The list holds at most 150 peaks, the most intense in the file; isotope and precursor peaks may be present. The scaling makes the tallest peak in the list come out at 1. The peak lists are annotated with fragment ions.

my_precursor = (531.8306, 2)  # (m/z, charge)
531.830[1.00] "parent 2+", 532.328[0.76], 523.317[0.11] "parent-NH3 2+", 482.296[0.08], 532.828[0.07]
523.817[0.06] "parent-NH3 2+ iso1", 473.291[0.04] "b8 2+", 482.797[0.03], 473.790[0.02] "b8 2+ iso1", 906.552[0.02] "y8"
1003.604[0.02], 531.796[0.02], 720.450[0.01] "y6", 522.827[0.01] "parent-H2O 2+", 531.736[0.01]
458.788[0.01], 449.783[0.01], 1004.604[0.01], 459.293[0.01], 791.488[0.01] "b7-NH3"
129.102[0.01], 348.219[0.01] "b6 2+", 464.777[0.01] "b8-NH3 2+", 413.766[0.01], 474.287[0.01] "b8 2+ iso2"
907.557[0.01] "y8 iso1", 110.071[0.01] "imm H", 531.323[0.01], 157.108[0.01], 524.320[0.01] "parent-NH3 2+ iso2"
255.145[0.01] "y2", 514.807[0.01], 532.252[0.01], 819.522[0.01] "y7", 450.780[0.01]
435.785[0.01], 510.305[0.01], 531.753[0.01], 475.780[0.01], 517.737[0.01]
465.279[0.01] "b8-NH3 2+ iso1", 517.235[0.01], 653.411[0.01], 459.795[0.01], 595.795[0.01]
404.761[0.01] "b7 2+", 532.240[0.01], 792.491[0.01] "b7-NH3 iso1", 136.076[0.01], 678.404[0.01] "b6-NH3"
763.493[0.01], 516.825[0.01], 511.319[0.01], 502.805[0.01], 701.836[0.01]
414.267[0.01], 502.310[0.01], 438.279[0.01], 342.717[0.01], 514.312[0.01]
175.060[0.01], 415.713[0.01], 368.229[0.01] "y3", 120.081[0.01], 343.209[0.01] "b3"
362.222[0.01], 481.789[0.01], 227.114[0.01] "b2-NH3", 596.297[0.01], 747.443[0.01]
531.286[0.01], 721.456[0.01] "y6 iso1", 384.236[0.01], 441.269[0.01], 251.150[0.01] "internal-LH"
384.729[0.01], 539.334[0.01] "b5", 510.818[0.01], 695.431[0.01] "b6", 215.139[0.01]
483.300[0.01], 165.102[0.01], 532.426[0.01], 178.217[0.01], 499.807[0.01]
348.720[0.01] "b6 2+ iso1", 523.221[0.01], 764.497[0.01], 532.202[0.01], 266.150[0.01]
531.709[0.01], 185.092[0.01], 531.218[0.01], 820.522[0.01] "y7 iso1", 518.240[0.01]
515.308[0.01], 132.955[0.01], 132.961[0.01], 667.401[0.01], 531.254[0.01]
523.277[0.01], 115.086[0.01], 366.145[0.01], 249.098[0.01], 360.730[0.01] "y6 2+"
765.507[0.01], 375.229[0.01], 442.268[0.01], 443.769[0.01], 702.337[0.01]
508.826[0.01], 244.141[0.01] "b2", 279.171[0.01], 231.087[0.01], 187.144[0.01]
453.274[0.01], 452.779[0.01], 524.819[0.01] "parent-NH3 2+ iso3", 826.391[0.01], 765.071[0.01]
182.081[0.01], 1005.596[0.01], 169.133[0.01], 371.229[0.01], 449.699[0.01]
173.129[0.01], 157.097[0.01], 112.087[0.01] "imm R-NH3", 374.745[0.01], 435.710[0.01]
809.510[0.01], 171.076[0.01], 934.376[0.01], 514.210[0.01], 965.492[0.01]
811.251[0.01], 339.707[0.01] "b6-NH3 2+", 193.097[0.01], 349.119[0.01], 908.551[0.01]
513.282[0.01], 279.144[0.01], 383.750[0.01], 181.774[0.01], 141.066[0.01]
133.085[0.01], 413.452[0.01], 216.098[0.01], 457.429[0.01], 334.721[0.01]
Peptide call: RSVPVRLHV (secure)
Mods: none
Formula: C47H83N17O11
Protein: Signal peptidase complex subunit 3 (SPCS3, P61009)
Residues: 35-43
Precursor neutral mass: 1061.647 Da
Order taken from the database: P4-V5

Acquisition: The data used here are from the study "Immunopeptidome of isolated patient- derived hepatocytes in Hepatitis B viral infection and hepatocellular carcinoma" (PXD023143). The origin of the sample is Homo sapiens. Sample details: extract: HLA-I bound peptides (immunoprecipitation). The peptides were not produced by a protease digestion step. Note that the data were acquired on Orbitrap Fusion Lumos with HCD fragmentation.